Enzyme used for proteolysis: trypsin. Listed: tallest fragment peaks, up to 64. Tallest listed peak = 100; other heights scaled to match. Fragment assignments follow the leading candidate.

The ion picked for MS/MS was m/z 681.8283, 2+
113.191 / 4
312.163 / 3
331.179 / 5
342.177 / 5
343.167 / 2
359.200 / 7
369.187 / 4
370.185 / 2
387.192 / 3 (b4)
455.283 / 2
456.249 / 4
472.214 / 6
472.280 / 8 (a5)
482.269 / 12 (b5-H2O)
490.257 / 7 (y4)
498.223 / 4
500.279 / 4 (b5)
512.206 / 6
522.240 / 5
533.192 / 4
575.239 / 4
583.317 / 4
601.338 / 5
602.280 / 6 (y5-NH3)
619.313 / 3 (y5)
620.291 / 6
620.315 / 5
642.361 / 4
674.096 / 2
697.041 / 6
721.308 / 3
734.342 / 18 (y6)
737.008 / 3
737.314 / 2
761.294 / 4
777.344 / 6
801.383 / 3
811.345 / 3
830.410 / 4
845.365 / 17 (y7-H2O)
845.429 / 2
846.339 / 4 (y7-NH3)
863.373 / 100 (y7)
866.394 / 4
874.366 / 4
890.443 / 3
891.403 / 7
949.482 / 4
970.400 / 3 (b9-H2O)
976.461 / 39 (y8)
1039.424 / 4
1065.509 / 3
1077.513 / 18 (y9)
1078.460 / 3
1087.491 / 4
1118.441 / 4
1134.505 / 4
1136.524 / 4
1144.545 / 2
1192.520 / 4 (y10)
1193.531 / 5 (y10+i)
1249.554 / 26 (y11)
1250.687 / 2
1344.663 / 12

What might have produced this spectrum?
{"LGDTIEDEDLSR": "very strong"}

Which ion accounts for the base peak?
Assignment for m/z 863.373: y7, i.e. the last 7 residues (EDEDLSR), charge 1+.